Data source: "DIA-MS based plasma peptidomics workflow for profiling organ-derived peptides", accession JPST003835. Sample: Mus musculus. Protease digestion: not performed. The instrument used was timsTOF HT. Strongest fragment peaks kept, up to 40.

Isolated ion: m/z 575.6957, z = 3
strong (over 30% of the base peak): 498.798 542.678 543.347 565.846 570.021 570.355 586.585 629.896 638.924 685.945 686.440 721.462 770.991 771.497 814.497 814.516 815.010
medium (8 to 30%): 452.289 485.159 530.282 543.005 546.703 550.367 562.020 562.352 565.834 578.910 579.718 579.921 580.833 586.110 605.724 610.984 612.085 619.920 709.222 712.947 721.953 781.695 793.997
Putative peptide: PSVALKSPRLRRVFV - probable, 90%
Mods: none
Formula: C79H137N25O18
Error: +4.6 ppm
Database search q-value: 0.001
Species: Mus musculus
Fragment ions: y11^2 685.945, y12^2 +A 721.462, y13^2 +V 770.991, y14^2 +S 814.516, y12-NH3^2 712.947, b13-H2O^2 721.953, precursor-NH3^3 570.021, y11^2 13C 686.440, y13^2 13C 771.497